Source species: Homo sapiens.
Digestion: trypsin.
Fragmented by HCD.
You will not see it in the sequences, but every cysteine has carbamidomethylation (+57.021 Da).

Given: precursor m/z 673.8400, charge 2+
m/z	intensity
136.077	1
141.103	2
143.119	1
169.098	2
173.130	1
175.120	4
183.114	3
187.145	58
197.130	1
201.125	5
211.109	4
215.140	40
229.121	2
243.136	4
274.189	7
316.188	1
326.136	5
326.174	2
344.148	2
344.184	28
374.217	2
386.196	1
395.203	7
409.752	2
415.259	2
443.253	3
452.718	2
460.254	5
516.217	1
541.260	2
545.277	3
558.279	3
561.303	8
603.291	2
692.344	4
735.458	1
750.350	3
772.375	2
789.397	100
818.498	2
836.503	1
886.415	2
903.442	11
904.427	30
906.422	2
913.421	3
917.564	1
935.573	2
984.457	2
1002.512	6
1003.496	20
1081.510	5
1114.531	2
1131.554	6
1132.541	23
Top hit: TLEVN(deam)PMTGEVR - almost certain, 99%
Modified residues: deamidation on N5 | Chemical formula: C56H95N15O21S | Mass error: +7.9 ppm | Explained intensity: 86% | Order not fixed by the main ion series: T1-L2, G9-E10
Annotated peaks: 175.120 is y(1)+, 274.189 is y(2)+, 460.254 is y(4)+, 561.303 is y(5)+, 692.344 is y(6)+, 789.397 is y(7)+, 395.203 is y(7)++, 904.427 is y(8)+, 452.718 is y(8)++, 1003.496 is y(9)+, 1132.541 is y(10)+, 215.140 is b(2)+, 344.184 is b(3)+, 443.253 is b(4)+, 558.279 is b(5)+, 772.375 is y(7)-NH3+, 386.196 is y(7)-H2O++, 886.415 is y(8)-H2O+, 1114.531 is y(10)-H2O+, 197.130 is b(2)-H2O+, 326.174 is b(3)-H2O+, 187.145 is a(2)+, 316.188 is a(3)+, 415.259 is a(4)+, 201.125 is internal EV-CO, 211.109 is internal EV-H2O, 229.121 is internal EV, 243.136 is internal LE, 326.136 is internal EVN(deam)-H2O, 344.148 is internal EVN(deam), 516.217 is internal PMTGE